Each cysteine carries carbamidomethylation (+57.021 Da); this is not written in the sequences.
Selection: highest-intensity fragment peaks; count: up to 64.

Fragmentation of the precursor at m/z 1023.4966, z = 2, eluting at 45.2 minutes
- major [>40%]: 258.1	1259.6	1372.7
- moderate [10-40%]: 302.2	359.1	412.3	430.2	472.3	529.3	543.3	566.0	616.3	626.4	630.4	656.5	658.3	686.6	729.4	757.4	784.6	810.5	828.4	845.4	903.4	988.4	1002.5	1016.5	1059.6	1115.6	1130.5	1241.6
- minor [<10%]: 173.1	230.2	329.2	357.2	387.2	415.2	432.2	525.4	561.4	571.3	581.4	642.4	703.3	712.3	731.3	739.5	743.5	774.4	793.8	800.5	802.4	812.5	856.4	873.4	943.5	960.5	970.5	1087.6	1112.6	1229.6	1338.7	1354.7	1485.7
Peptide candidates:
1) AWVGDDLACAAEIITAEGAI	almost certain, 99%
Formula: C89H140N22O31S
Calculated monoisotopic mass: 2044.9776 Da
Error: +0.5 ppm
Bond coverage: 11 of 19
Peak assignments:
561.4: y6
258.1: b2
357.2: b3
529.3: b5
757.4: b7
828.4: b8
988.4: b9
1059.6: b10
1130.5: b11
1259.6: b12
1372.7: b13
1485.7: b14
543.3: y6-H2O
656.5: y7-H2O
626.4: b6-H2O
739.5: b7-H2O
810.5: b8-H2O
970.5: b9-H2O
1241.6: b12-H2O
1354.7: b13-H2O
230.2: a2
329.2: a3
616.3: a6
729.4: a7
800.5: a8
960.5: a9

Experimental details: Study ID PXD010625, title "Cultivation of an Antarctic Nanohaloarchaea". Sample conditions: run type: fraction series; organism: Candidatus Nanohaloarchaeum antarcticus with Halorubrum lacusprofundi (enrichment co-culture); material: cells (whole cell protein extract); extract: SDS-PAGE gel slice, in-gel trypsin digest; fraction: gel slice 52-95 kDa. Protease for the digest: trypsin. Instrument = Orbitrap Fusion Lumos. Fragment m/z values are accurate only to about 0.5.